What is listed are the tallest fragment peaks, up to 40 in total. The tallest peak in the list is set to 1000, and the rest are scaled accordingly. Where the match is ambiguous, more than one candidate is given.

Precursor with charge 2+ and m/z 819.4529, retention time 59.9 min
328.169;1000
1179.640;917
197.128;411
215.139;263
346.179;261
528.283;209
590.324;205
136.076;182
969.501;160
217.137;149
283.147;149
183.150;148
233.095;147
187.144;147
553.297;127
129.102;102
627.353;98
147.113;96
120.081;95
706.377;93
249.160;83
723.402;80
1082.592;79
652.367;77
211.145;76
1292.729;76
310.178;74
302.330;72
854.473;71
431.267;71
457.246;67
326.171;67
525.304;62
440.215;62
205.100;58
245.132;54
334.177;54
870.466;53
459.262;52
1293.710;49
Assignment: ITMLPIDNLVAFYK [0.99]
Molecular formula: C78H124N16O20S; Matched intensity: 90%; Backbone bonds with an ion: 11 of 13; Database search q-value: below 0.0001; Neutral mass: 1636.891 Da; Order taken from the database: I1-T2, N8-L9
Peak identities: immonium F at 120.081, y1-H2O at 129.102, immonium Y at 136.076, y1 at 147.113, internal LP-CO at 183.150, a2 at 187.144, b2-H2O at 197.128, internal TM-CO at 205.100, internal LP at 211.145, b2 at 215.139, internal ML-CO at 217.137, internal TM at 233.095, internal ML at 245.132, y2 at 310.178, internal PID at 326.171, b3-H2O at 328.169, b3 at 346.179, a4 at 431.267, y3-NH3 at 440.215, y3 at 457.246, b4 at 459.262, y4 at 528.283, internal PIDNL at 553.297, y10^2 at 590.324, y5 at 627.353, internal PIDNLV at 652.367, y6-NH3 at 723.402, y7 at 854.473, y8 at 969.501, y9 at 1082.592, y10 at 1179.640, y11 at 1292.729

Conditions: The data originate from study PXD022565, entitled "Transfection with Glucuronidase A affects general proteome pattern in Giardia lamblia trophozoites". The sample was prepared from Giardia duodenalis assemblage B. Trophozoite pellets lysed in 8 M urea, reduced, alkylated, acetone precipitated, trypsin digested; 500 ng injected in triplicate on EASY-nLC 1000 C18 60 min gradient, Q Exactive HF, top-15 data-dependent acquisition. Recorded for this sample: strain: WBC6; material: trophozoites; genotype: wild type (untransfected); medium: modified TYI-S-33. Proteins were cut into peptides with trypsin. The instrument in this experiment was Q Exactive HF; ions were fragmented by HCD.